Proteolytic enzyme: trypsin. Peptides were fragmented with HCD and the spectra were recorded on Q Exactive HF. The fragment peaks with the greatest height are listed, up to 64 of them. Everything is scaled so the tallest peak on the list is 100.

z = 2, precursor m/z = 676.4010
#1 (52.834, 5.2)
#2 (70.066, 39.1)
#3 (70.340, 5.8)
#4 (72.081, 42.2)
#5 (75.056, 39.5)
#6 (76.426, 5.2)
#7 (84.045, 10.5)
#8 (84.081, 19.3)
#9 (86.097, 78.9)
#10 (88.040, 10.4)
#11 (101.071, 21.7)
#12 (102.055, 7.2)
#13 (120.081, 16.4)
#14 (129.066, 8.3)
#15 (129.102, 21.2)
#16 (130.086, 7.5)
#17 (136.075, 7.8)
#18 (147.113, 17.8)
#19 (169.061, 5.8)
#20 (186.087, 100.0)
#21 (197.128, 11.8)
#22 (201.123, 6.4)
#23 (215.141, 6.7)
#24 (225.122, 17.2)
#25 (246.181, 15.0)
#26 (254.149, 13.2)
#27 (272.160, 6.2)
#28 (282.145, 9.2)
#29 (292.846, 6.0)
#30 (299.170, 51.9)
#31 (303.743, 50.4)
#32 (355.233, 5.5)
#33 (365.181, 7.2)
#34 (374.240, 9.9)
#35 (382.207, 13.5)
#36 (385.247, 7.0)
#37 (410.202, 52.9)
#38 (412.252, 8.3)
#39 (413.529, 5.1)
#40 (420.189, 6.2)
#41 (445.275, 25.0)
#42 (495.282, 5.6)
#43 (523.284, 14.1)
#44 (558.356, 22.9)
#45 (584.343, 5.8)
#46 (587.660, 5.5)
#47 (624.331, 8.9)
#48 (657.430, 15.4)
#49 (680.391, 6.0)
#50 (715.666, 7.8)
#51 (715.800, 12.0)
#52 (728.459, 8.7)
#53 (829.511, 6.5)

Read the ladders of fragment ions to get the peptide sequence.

Precursor: m/z 676.4010; charge: 2+; neutral mass: 1350.787 Da.

The y series goes from the C-terminus, and its starting value is water plus a proton (19.018):
y1 147.113: +128.095 = K
y2 246.181: +99.068 = V
y3 374.240: +128.059 = Q
y4 445.275: +71.035 = A
y5 558.356: +113.081 = L/I
y6 657.430: +99.074 = V
y7 728.459: +71.029 = A
y8 829.511: +101.052 = T
From the end of the y ladder to the whole peptide (MH+): 522.28 = a stretch that the mass alone does not identify

b ions: N-terminus first, starting mass one proton (1.007):
b? 225.122: +224.115 = a stretch that the mass alone does not identify
b? 282.145: +57.023 = G
b? 410.202: +128.057 = Q
b? 523.284: +113.082 = L/I
b? 624.331: +101.047 = T

What the steps support is [224.115 Da]GQLTAVLAQVK; they leave the rest open. L = Leu or Ile.

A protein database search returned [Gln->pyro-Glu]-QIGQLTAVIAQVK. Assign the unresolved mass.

[Gln->pyro-Glu]-QI weighs 224.116, for the gap of 224.115.
Its calculated mass is 1350.787 Da, and the precursor gives 1350.787.

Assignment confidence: 99%
Marked peaks: 72.08 is V immonium; 84.05 is a1; 84.08 is K-NH3 immonium; 86.10 is L/I immonium; 101.07 is Q immonium; 129.10 is y1-H2O; 130.09 is y1-NH3; 147.11 is y1; 186.09 is int(GQ); 197.13 is a2; 225.12 is b2; 246.18 is y2; 254.15 is a3; 272.16 is int(TAV); 282.15 is b3; 299.17 is int(IGQ); 355.23 is int(AVIA); 374.24 is y3; 382.21 is a4; 410.20 is b4; 412.25 is int(IGQL); 445.28 is y4; 523.28 is b5; 558.36 is y5; 624.33 is b6; 657.43 is y6; 728.46 is y7; 829.51 is y8